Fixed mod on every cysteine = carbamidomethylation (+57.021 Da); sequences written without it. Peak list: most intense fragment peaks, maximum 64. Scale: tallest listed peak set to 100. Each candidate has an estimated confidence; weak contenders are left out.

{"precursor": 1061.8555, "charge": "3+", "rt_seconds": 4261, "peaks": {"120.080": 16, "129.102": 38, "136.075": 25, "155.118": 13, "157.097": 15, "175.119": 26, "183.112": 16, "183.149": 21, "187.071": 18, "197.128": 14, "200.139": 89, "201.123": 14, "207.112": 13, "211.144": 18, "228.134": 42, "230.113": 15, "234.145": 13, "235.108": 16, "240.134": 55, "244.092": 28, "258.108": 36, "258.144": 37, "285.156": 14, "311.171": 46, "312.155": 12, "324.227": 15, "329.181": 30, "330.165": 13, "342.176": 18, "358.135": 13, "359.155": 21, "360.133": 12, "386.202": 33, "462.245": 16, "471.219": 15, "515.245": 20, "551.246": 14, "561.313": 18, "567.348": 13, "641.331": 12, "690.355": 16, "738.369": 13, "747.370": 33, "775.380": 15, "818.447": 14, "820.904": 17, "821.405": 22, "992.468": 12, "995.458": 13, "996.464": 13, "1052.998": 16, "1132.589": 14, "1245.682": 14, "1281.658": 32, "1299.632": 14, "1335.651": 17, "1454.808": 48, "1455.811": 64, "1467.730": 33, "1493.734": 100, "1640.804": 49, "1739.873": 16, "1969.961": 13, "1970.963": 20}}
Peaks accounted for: 175.119 (y1), 462.245 (y3), 561.313 (y4), 690.355 (y5), 818.447 (y6), 1281.658 (y10), 641.331 (y10 2+), 1493.734 (y12), 747.370 (y12 2+), 1640.804 (y13), 820.904 (y13 2+), 1739.873 (y14), 1969.961 (y16), 1299.632 (y22 2+), 157.097 (b1), 258.144 (b2), 329.181 (b3), 386.202 (b4), 515.245 (b5), 738.369 (y12-H2O 2+), 240.134 (b2-H2O), 311.171 (b3-H2O), 129.102 (a1), 183.112 (int VT-H2O), 187.071 (int GE), 201.123 (int VT), 230.113 (int TAG), 258.108 (int AGE), 312.155 (int VTE-H2O), 330.165 (int VTE), 359.155 (int TAGE), 360.133 (int CAQ), 120.080 (imm. F), 821.405 (y13 2+ 13C), 1970.963 (y16 13C)
Possible sequences:
#1 [+43.0058]-LTAGEACAQGLVTEVFPDSTFQKEVWTR (prob. 99%)
Mods: carbamylation on the N-terminus; Formula: C140H215N37O46S; Theoretical neutral mass: 3182.5343 Da; Bonds covered: 16 of 27; Taxon: Homo sapiens

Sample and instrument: Species: Homo sapiens. Sample conditions: clinical group: histologically normal; time: fetal; material: testis; extract: basic reversed-phase peptide fractionation; method: basic reversed-phase fractionation, LTQ Orbitrap Elite; fraction: 28. Peptides were generated by digestion with trypsin. Ions fragmented via HCD.